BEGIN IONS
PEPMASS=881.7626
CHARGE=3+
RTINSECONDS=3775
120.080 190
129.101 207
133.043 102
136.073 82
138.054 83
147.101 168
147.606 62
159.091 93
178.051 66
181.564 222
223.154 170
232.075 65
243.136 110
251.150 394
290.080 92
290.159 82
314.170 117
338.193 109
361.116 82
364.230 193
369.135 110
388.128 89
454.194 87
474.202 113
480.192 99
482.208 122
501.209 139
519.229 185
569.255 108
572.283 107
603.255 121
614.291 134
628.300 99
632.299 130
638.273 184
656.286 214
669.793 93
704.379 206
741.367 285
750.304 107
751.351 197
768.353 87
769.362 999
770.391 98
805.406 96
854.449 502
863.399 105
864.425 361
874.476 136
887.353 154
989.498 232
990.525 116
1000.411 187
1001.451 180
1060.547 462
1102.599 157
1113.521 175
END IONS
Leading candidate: AC(+57.02)HLSC(+57.02)SALLQDNIADAVAC(+57.02)AKRV
Reliability: 90%
Not ruled out: none in contention
Chemical formula: C108H183N35O36S3 | Theoretical neutral mass: 2642.2727 Da | Share of listed intensity explained: 18% | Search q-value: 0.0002 | Source protein: Lysozyme C (LYZ, P61626) | Residues: 94-117 | Species: Homo sapiens
Fragment ions: y6 at 704.379, y8 +AV at 874.476, y10 +AD at 1060.547, b2 +AC(+57.02) at 232.075, b3 +H at 369.135, b4 +L at 482.208, b5 +S at 569.255, b8 +C(+57.02)SA at 887.353, b10 +LL at 1113.521, b12-H2O(2+) at 669.793, imm. C(cam) at 133.043

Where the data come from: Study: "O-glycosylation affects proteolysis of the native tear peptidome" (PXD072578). The sample was sourced from Homo sapiens. Endogenous (native) tear fluid peptides were profiled to characterise circulating O-glycopeptides and how O-glycan proximity affects proteolytic cleavage. Tear fluid from two individual donors and one pooled sample was analysed label-free without enzymatic digestion. Sample conditions: material: tear fluid; extract: endogenous peptides (10 kDa filtrate). Undigested sample; no protease applied. Acquisition details: instrument Orbitrap Eclipse, fragmentation HCD.